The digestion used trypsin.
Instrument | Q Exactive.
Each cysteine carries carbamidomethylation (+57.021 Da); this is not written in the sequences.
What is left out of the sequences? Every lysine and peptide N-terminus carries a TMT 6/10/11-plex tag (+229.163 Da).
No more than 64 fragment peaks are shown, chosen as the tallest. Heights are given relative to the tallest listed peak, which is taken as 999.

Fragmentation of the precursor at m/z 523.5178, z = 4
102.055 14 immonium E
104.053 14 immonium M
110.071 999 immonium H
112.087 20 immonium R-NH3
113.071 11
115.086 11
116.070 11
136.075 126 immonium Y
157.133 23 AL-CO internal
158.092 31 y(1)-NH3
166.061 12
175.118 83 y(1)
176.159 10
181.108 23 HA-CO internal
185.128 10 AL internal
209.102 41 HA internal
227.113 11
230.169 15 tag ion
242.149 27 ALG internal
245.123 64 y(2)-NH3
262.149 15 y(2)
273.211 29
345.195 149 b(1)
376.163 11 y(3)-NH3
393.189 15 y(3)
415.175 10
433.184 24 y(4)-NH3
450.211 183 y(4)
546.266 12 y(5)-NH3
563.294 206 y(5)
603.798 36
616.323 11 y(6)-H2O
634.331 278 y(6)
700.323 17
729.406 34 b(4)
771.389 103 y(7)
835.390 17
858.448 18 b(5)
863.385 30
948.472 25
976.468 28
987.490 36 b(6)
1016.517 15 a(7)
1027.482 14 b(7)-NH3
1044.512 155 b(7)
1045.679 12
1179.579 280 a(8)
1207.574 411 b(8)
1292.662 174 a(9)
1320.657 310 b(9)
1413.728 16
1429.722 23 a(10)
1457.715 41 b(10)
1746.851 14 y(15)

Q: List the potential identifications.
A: DIRDEEGYLHALGMSR
Reliability: 0.99

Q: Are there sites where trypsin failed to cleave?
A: missed=1; after R3.

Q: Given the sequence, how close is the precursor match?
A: The m/z should be 523.5177 in theory, so the error is +0.2 ppm.